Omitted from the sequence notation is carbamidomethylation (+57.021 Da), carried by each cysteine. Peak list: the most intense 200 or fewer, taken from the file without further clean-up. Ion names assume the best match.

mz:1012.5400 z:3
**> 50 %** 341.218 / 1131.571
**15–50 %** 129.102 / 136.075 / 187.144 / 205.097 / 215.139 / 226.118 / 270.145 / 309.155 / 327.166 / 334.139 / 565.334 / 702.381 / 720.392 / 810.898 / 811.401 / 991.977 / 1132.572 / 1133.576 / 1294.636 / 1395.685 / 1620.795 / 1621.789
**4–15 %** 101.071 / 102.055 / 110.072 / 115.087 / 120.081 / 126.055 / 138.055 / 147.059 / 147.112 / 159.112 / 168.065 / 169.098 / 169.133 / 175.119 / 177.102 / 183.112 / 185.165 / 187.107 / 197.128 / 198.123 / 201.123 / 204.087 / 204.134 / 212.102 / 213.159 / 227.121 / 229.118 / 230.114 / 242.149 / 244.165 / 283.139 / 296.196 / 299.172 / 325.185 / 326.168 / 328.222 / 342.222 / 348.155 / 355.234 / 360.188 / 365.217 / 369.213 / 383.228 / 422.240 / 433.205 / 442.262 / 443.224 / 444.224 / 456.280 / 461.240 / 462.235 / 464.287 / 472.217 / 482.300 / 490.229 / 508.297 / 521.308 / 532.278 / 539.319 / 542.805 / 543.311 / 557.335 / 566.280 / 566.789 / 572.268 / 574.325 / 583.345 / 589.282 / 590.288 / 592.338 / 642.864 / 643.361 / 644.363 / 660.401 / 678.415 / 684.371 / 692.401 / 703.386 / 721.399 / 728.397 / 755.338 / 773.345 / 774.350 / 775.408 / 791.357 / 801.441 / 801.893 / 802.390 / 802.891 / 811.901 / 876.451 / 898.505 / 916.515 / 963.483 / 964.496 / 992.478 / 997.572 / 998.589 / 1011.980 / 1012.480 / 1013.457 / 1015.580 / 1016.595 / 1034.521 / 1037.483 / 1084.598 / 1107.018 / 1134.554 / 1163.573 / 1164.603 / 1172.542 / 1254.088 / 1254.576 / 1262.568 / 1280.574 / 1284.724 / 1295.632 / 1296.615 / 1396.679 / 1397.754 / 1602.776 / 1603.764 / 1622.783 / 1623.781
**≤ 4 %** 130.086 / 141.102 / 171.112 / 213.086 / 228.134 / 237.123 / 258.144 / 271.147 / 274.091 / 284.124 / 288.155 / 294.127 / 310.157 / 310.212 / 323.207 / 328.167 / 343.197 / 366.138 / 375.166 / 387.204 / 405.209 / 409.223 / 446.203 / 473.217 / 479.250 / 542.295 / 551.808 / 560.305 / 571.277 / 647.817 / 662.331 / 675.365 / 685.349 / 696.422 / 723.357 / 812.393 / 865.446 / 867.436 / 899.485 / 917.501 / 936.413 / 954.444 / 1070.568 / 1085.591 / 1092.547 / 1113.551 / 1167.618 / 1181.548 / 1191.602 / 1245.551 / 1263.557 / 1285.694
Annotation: 147.112: y1 | 244.165: y2 | 341.218: y3 | 171.112: y3++ | 442.262: y4 | 644.363: y6 | 775.408: y7 | 876.451: y8 | 963.483: y9 | 1034.521: y10 | 1131.571: y11 | 1294.636: y12 | 647.817: y12++ | 1395.685: y13 | 1620.795: y15 | 810.898: y15++ | 867.436: y16++ | 215.139: b2 | 328.222: b3 | 456.280: b4 | 557.335: b5 | 720.392: b6 | 916.515: b8 | 1015.580: b9 | 129.102: y1-H2O | 130.086: y1-NH3 | 323.207: y3-H2O | 1113.551: y11-H2O | 1602.776: y15-H2O | 801.893: y15-H2O++ | 802.390: y15-NH3++ | 197.128: b2-H2O | 310.212: b3-H2O | 539.319: b5-H2O | 702.381: b6-H2O | 898.505: b8-H2O | 899.485: b8-NH3 | 997.572: b9-H2O | 1084.598: b10-H2O | 1284.724: b12-H2O | 1285.694: b12-NH3 | 187.144: a2 | 692.401: a6 | 141.102: int. PA-CO | 159.112: int. VS-CO | 169.098: int. PA | 183.112: int. VT-H2O | 187.107: int. VS | 198.123: int. PQ-CO | 201.123: int. VT | 212.102: int. QT-H2O | 226.118: int. PQ | 230.114: int. QT | 242.149: int. LQ | 270.145: int. SVT-H2O | 288.155: int. SVT | 296.196: int. PVV | 309.155: int. PQT-H2O | 325.185: int. LQT-H2O | 327.166: int. PQT | 343.197: int. LQT | 355.234: int. LLQ | 383.228: int. PVVS | 433.205: int. TYPA | 461.240: int. TYPV | 482.300: int. PVVSV | 490.229: int. QTYP | 583.345: int. PVVSVT | 101.071: Imm-Q | 136.075: Imm-Y | 227.121: int. PQ M+1 | 271.147: int. SVT-H2O M+1 | 310.157: int. PQT-H2O M+1 | 328.167: int. PQT M+1 | 342.222: y3 M+1 | 703.386: b6-H2O M+1 | 721.399: b6 M+1 | 802.891: y15-NH3++ M+1 | 811.401: y15++ M+1 | 811.901: y15++ M+2 | 1132.572: y11 M+1 | 1133.576: y11 M+2 | 1295.632: y12 M+1 | 1396.679: y13 M+1 | 1621.789: y15 M+1 | 1622.783: y15 M+2 | 1623.781: y15 M+3
Sequence: TLLQTYPVVSVTLPQTYPASTMTTTPPK (prob. 0.99)
Mods: none | Calculated mass: 3034.5937 Da | Precursor mass error: +1.5 ppm | Backbone bonds with an ion: 21 of 27 | Source protein: IQ domain-containing protein N (IQCN, Q9H0B3) | Position in protein: 338-365 | Organism: Homo sapiens | Neutral mass: 3034.598 Da | Stretches of unproven order: T1-L2, P7-V8, S10-T12, P14-Q15

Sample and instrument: Taxon: Homo sapiens. Experimental condition: material: ejaculated spermatozoa. Protein digestion was performed with trypsin. Dissociation method: HCD.